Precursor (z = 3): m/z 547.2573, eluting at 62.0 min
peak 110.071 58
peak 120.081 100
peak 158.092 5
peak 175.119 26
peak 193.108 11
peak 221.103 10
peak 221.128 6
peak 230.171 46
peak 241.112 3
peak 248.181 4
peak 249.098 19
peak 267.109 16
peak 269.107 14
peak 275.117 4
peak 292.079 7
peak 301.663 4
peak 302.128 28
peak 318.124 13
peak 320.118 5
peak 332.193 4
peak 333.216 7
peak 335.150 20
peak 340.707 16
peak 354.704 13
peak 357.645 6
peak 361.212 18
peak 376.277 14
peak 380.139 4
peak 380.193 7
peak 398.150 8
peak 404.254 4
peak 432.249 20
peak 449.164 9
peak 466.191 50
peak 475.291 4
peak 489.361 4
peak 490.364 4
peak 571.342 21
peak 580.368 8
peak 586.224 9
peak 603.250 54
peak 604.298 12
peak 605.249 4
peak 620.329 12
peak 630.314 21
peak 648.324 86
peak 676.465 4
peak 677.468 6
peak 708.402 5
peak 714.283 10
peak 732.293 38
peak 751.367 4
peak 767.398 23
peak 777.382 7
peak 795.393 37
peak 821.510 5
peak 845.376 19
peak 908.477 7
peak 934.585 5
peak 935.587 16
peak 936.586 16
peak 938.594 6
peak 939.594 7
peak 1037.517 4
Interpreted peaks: 175.12 [y1 +R] | 335.15 [y2 +C(cam)] | 466.19 [y3 +M] | 603.25 [y4 +H] | 302.13 [y4++] | 732.29 [y5 +E] | 845.38 [y6 +L] | 361.21 [b1 +(tmt)-M] | 432.25 [b2 +A] | 648.32 [b4 +DT] | 795.39 [b5 +F] | 908.48 [b6 +L] | 1037.52 [b7 +E] | 158.09 [y1-NH3] | 318.12 [y2-NH3] | 449.16 [y3-NH3] | 586.22 [y4-NH3] | 714.28 [y5-H2O] | 357.65 [y5-H2O++] | 630.31 [b4-H2O] | 777.38 [b5-H2O] | 333.22 [a1] | 404.25 [a2] | 620.33 [a4] | 767.40 [a5] | 241.11 [int HM-CO] | 249.10 [int EH-H2O] | 267.11 [int EH] | 269.11 [int HM] | 292.08 [int MC(cam)] | 380.14 [int EHM-H2O] | 380.19 [int LEH] | 398.15 [int EHM] | 110.07 [Imm-H] | 120.08 [Imm-F] | 230.17 [tag ion]
Leading candidate: (tmt)-MADTFLEHMC(cam)R
Estimated confidence: confident, 99%
Competing matches: -
Calculated mass: 1638.7519 Da; Intensity explained: 79%; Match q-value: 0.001; Observed mass: 1638.750 Da; Residues the ladder does not order: D3-T4

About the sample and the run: The study covers Homo sapiens and Mus musculus. Conditions of this sample: material: patient-derived xenograft tumor; clinical group: ER-positive breast cancer; fraction: 05. Proteins were cut into peptides with trypsin. Recorded with HCD fragmentation (instrument: LTQ Orbitrap).